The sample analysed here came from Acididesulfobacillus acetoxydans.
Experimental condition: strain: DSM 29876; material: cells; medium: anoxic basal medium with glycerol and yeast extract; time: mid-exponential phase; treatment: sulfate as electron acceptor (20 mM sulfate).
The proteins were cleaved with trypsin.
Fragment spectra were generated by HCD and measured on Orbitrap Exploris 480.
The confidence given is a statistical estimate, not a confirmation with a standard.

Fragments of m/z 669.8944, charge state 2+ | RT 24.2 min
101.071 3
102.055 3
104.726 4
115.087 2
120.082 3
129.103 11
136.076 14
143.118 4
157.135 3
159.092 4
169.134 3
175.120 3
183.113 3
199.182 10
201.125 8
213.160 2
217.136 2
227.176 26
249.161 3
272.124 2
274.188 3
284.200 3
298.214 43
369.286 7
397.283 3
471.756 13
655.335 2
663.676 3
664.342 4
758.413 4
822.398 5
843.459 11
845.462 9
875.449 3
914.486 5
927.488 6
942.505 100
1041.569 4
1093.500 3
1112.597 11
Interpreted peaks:
| m/z | ion |
|---|---|
| 175.12 | y1 +R |
| 274.19 | y2 +V |
| 758.41 | y7 |
| 942.51 | y9 +PS |
| 471.76 | y9^2 |
| 1041.57 | y10 +V |
| 227.18 | b2 +IL |
| 298.21 | b3 +A |
| 397.28 | b4 +V |
| 199.18 | a2 |
| 369.29 | a4 |
| 284.20 | int LAV |
| 102.06 | imm. E |
Peptide matches:
1. ILAVPSAAVNEVR, 99%
Modified residues: none; Elemental formula: C59H103N17O18; Theoretical neutral mass: 1337.7667 Da; Protein: Formamidopyrimidine-DNA glycosylase (mutM, A0A8S0VXS2); Residues: 116-128; Organism: Acididesulfobacillus acetoxydans; Residues whose order the peaks leave open: P5-S6, A7-E11